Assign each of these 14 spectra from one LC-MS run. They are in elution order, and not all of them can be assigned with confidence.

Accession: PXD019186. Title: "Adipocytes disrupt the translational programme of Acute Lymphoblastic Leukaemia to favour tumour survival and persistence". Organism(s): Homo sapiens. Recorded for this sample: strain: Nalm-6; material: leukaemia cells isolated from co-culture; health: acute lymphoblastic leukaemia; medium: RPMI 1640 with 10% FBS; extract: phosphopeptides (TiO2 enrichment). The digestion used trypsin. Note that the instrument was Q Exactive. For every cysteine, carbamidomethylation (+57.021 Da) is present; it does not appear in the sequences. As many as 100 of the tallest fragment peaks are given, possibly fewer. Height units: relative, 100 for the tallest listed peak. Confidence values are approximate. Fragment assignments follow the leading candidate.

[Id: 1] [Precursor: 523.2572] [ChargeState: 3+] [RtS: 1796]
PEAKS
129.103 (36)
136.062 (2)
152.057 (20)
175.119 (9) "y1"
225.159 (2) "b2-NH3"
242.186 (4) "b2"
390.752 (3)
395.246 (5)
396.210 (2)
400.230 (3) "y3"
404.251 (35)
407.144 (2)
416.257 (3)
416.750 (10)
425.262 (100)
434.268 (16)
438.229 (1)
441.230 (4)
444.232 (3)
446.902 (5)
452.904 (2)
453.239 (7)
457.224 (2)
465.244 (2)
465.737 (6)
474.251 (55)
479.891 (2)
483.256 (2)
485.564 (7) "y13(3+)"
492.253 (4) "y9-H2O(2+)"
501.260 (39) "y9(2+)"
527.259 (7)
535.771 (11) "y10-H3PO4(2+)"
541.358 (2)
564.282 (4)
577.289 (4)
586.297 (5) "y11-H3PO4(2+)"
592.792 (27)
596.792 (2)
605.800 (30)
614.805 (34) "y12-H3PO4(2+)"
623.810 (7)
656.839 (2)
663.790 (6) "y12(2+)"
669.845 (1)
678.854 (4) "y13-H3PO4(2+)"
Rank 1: LKGTS[Phospho]PSSSSRPQR 90%
Elemental formula: C60H107N22O25P | Calculated monoisotopic mass: 1566.7515 Da | Backbone bonds with an ion: 5 of 13 | Taxon: Homo sapiens

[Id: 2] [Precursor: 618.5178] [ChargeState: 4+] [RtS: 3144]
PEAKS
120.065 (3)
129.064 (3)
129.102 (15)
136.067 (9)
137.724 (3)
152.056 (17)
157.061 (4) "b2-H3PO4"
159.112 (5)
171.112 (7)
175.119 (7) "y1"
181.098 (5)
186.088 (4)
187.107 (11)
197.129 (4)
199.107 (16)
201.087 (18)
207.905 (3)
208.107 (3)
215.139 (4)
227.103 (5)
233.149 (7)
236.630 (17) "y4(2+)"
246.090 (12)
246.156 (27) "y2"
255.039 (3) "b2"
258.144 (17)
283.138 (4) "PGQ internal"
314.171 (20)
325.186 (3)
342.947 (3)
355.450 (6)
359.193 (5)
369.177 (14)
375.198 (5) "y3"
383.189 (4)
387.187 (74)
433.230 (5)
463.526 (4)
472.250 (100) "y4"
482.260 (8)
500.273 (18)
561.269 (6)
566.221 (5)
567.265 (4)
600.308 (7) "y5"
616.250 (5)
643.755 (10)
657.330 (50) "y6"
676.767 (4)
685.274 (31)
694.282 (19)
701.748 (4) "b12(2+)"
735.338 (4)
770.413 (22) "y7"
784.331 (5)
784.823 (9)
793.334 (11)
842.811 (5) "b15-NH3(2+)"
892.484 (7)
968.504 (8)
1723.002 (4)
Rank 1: SS[Phospho]PVNNHHS[Phospho]PGQTPTLGQPEAR 55%; or S[Phospho]SPVNNHHS[Phospho]PGQTPTLGQPEAR 20%; or SS[Phospho]PVNNHHSPGQT[Phospho]PTLGQPEAR 5%
Too few site-determining ions to place the modification firmly.

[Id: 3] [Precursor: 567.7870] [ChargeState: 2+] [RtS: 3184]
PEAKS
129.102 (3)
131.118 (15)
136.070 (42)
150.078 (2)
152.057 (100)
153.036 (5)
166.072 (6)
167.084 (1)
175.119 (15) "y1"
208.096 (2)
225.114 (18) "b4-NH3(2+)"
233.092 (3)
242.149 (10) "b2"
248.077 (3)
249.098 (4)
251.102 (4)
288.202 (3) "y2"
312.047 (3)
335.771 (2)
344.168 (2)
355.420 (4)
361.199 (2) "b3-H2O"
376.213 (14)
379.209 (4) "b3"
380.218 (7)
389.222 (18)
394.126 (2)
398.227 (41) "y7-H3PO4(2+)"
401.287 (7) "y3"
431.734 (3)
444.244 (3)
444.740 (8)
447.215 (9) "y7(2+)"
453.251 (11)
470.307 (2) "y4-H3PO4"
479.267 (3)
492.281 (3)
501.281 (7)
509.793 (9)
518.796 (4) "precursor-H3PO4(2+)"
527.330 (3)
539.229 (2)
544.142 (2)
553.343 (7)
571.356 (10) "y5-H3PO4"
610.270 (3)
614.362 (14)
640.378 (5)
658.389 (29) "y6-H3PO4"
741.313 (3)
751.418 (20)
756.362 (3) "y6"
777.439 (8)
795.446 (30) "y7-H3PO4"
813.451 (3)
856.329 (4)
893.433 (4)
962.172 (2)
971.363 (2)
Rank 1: LQHSTS[Phospho]ILR 80%; or LQHST[Phospho]SILR 10%; or LQHS[Phospho]TSILR 10%
Too few site-determining ions to place the modification firmly.
Taxon: Homo sapiens

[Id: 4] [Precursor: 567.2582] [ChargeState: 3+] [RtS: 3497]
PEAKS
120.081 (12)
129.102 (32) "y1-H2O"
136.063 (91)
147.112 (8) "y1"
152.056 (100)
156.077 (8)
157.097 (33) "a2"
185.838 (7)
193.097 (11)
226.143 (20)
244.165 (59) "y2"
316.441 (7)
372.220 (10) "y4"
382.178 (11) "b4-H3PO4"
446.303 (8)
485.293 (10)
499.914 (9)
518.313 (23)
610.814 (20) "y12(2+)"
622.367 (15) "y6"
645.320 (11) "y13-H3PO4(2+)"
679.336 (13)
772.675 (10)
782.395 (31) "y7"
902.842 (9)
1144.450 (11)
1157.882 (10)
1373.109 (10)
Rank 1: SPQS[Phospho]PGGNICHLGAPK 80%; or S[Phospho]PQSPGGNICHLGAPK 10%
Too few site-determining ions to place the modification firmly.
Taxon: Homo sapiens

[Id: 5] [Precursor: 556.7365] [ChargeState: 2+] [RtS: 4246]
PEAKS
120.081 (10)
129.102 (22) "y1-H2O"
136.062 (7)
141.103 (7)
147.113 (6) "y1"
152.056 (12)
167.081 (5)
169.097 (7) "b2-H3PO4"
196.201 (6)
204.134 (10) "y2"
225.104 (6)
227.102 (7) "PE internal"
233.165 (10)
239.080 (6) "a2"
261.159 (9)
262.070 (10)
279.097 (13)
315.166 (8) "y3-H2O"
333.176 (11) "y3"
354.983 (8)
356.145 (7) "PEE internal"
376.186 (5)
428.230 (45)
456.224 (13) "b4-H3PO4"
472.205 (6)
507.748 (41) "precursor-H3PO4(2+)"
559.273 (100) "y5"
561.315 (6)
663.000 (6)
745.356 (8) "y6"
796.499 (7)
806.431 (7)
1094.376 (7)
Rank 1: S[Phospho]VTWPEEGK 95%
Elemental formula: C46H70N11O19P | Calculated monoisotopic mass: 1111.4587 Da | Backbone bonds with an ion: 5 of 8 | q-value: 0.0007 | Taxon: Homo sapiens

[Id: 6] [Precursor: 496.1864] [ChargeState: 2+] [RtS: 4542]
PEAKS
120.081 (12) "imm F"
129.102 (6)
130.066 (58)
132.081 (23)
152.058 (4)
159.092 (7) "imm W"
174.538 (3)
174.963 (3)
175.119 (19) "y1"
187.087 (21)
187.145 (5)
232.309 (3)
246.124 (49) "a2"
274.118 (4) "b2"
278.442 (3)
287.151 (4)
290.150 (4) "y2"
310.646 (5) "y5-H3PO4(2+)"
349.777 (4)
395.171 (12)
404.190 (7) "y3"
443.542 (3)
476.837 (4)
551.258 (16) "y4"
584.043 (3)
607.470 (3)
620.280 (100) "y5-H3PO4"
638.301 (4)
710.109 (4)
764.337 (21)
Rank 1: SWS[Phospho]FNDR 99%
Elemental formula: C40H55N12O16P | Calculated monoisotopic mass: 990.3597 Da | Backbone bonds with an ion: 5 of 6

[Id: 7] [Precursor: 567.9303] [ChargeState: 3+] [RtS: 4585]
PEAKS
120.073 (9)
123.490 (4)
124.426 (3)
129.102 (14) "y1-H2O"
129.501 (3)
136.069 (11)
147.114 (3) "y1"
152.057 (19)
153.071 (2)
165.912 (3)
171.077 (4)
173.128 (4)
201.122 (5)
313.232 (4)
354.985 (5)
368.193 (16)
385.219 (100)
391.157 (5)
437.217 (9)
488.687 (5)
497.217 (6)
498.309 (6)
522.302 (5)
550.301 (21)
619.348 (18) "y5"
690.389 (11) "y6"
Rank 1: KSS[Phospho]PQSTDTAMDLLK 30%; or KSSPQS[Phospho]TDTAMDLLK 10%; or KS[Phospho]SPQSTDTAMDLLK 10%; or KSSPQST[Phospho]DTAMDLLK 5%
Too few site-determining ions to place the modification firmly.

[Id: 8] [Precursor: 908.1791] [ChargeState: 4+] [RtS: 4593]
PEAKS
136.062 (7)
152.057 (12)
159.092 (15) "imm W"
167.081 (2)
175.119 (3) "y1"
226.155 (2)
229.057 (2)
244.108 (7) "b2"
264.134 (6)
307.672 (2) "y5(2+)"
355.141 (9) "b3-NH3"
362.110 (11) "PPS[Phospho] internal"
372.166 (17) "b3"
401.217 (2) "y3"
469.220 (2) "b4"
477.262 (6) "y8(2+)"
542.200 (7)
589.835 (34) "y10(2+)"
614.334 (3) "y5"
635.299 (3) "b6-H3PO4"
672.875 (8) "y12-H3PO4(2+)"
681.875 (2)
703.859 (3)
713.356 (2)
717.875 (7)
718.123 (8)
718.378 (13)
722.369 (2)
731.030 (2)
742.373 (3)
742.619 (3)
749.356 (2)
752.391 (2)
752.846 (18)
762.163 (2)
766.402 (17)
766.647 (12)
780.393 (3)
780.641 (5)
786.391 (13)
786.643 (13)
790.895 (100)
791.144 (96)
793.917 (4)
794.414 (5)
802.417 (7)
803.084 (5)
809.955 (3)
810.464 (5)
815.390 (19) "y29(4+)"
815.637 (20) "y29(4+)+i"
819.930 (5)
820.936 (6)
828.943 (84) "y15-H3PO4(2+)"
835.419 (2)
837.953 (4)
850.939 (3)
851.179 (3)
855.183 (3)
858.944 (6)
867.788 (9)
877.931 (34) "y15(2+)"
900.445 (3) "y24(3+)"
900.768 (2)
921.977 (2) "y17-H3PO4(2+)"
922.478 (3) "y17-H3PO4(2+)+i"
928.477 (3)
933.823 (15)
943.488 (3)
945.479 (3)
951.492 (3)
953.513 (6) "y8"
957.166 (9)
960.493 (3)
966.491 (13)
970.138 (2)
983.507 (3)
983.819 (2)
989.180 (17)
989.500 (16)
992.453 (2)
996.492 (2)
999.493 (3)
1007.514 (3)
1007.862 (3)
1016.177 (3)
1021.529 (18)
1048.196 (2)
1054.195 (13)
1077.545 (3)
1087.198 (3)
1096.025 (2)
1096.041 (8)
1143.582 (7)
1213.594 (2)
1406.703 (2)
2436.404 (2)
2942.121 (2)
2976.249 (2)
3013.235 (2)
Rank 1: WGQPPS[Phospho]PTPVPRPPDADPNTPS[Phospho]PKPLEGRPER 45%; or WGQPPSPT[Phospho]PVPRPPDADPNTPS[Phospho]PKPLEGRPER 25%; or WGQPPS[Phospho]PTPVPRPPDADPNT[Phospho]PSPKPLEGRPER 10%; or WGQPPSPT[Phospho]PVPRPPDADPNT[Phospho]PSPKPLEGRPER 5%
Too few site-determining ions to place the modification firmly.
Taxon: Homo sapiens

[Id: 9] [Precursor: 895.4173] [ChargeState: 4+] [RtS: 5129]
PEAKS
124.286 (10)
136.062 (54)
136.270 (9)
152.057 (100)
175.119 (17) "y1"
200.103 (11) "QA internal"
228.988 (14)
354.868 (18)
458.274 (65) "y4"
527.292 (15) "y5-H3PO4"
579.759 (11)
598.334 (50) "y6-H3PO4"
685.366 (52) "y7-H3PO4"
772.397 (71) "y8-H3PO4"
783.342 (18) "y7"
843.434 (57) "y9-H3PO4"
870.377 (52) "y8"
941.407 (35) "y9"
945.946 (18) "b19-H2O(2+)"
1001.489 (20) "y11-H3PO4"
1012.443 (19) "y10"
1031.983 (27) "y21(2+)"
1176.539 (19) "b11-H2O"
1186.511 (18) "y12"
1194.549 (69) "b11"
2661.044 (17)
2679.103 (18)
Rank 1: INKTS[Phospho]PVTASDPAGPSYAAATLQASSAASSAS[Phospho]PVSR 70%; or INKT[Phospho]SPVTASDPAGPSYAAATLQASSAASSAS[Phospho]PVSR 10%; or INKTSPVT[Phospho]ASDPAGPSYAAATLQASSAASSAS[Phospho]PVSR 10%
Too few site-determining ions to place the modification firmly.
Taxon: Homo sapiens

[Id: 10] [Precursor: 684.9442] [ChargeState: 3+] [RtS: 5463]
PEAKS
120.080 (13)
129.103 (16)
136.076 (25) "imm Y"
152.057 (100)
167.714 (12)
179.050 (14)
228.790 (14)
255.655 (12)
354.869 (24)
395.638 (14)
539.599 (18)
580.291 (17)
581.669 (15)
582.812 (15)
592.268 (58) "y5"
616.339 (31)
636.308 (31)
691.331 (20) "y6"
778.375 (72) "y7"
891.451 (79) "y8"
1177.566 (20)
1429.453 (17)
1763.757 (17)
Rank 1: DS[Phospho]STCPGDYVLSVSENSR 15%; or DSS[Phospho]TCPGDYVLSVSENSR 15%; or DSST[Phospho]CPGDYVLSVSENSR 15%; or DSSTCPGDY[Phospho]VLSVSENSR 10%
Too few site-determining ions to place the modification firmly.

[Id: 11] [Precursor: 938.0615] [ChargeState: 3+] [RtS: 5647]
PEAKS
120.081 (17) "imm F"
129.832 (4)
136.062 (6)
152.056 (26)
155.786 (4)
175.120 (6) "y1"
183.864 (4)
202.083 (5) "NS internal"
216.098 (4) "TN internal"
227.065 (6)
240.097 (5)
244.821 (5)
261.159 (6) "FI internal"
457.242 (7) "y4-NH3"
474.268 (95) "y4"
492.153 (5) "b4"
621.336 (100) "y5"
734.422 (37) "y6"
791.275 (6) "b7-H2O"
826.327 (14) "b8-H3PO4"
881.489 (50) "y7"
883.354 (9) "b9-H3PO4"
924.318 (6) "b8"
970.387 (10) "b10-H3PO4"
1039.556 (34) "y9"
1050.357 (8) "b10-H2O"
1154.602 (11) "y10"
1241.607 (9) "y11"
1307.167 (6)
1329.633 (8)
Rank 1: [Gln->pyro-Glu]-QGS[Phospho]RESTDGSTNSNSSDGTFIFPTTR 40%; or [Gln->pyro-Glu]-QGSRES[Phospho]TDGSTNSNSSDGTFIFPTTR 30%; or [Gln->pyro-Glu]-QGSREST[Phospho]DGSTNSNSSDGTFIFPTTR 10%
Too few site-determining ions to place the modification firmly.
Taxon: Homo sapiens

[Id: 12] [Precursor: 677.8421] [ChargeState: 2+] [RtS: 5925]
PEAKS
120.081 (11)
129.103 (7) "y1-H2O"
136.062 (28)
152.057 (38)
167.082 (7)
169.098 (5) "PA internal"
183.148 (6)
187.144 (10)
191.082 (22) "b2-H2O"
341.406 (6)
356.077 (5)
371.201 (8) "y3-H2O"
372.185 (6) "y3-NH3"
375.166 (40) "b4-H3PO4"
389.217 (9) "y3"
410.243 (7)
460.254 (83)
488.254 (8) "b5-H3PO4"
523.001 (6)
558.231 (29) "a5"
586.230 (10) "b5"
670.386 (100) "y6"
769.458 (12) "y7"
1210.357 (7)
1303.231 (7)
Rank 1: [Gln->pyro-Glu]-QPS[Phospho]PIVPALQNK 90%
Elemental formula: C58H96N15O20P | Calculated monoisotopic mass: 1353.6694 Da | Backbone bonds with an ion: 3 of 11 | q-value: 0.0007 | Taxon: Homo sapiens

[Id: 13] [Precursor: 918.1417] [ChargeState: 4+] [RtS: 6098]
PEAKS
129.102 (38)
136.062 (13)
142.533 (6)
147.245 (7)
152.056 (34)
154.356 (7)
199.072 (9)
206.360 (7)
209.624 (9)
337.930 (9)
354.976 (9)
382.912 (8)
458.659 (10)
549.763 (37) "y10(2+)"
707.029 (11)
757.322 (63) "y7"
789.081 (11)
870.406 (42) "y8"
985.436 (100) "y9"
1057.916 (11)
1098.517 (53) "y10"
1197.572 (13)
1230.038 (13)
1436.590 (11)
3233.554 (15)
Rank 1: GKDETDS[Phospho]PTVHLGLDS[Phospho]DSESELVIDLGEDHSGR 10%; or GKDETDS[Phospho]PTVHLGLDSDSES[Phospho]ELVIDLGEDHSGR 10%; or GKDETDS[Phospho]PTVHLGLDSDS[Phospho]ESELVIDLGEDHSGR 10%
Too few site-determining ions to place the modification firmly.

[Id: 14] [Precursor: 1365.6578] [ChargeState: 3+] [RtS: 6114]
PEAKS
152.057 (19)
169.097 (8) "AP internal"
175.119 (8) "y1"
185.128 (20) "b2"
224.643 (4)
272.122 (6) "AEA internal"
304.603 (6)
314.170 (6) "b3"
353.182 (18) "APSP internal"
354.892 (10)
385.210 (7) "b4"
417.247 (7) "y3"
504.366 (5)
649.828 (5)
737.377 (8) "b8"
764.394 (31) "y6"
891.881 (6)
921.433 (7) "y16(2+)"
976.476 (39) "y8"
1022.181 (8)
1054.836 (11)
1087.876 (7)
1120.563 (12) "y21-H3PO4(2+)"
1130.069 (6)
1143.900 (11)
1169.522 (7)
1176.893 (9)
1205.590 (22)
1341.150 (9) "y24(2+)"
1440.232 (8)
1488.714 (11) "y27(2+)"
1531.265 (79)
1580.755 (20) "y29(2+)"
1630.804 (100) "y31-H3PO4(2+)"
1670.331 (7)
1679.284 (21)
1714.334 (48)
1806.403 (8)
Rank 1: LAEAPSPAPTPSPTPVEDLGPQTSTSPGRLS[Phospho]PDFAEELR 40%; or LAEAPSPAPTPSPTPVEDLGPQTSTS[Phospho]PGRLSPDFAEELR 30%; or LAEAPSPAPTPSPTPVEDLGPQTS[Phospho]TSPGRLSPDFAEELR 10%; or LAEAPSPAPTPSPTPVEDLGPQTST[Phospho]SPGRLSPDFAEELR 5%
Too few site-determining ions to place the modification firmly.